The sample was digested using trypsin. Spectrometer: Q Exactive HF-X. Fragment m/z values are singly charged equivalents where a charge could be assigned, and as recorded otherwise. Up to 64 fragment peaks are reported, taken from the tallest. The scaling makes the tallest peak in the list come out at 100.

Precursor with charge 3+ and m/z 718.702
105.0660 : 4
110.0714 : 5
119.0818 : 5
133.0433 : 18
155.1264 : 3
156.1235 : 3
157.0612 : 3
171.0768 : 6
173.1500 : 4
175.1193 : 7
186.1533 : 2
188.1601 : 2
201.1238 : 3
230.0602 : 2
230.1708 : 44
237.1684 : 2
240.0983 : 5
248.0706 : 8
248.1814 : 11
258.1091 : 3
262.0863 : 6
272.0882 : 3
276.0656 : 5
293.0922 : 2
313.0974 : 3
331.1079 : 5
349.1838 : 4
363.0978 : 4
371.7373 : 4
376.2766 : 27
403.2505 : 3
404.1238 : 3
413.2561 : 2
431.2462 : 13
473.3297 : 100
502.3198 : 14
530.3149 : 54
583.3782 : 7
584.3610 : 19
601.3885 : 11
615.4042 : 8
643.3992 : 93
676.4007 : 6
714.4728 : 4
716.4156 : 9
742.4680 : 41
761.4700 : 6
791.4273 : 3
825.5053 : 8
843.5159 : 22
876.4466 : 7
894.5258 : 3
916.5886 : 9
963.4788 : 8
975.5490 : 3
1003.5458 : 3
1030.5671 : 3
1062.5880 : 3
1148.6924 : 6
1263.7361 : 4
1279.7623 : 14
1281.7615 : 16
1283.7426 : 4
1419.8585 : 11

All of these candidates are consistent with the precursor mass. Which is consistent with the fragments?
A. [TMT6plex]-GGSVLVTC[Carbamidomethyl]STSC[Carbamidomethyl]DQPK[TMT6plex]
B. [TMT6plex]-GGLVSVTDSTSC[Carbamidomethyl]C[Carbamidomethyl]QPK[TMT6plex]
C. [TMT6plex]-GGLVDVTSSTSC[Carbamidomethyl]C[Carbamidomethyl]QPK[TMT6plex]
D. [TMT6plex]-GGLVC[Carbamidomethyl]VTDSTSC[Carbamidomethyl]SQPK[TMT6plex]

[TMT6plex]-GGSVLVTC[Carbamidomethyl]STSC[Carbamidomethyl]DQPK[TMT6plex] (A). Matched b and y ions stand at 13 for A, 7 for B, 4 for C and 4 for D.

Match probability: 99%
Peak labels: 133.0433 = imm(C(cam)), 201.1238 = int(VT), 230.0602 = int(C[Carbamidomethyl]S-H2O), 230.1708 = cleaved tag, 237.1684 = y2++, 248.0706 = int(C[Carbamidomethyl]S), 262.0863 = int(TC[Carbamidomethyl]), 276.0656 = int(C[Carbamidomethyl]D), 363.0978 = int(SC[Carbamidomethyl]D), 376.2766 = y1, 403.2505 = a3, 404.1238 = int(C[Carbamidomethyl]DQ), 431.2462 = b3, 473.3297 = y2, 502.3198 = a4, 530.3149 = b4, 583.3782 = y3-H2O, 584.3610 = y3-NH3, 601.3885 = y3, 615.4042 = a5, 643.3992 = b5, 714.4728 = a6, 716.4156 = y4, 742.4680 = b6, 825.5053 = b7-H2O, 843.5159 = b7, 876.4466 = y5, 963.4788 = y6, 975.5490 = a8, 1003.5458 = b8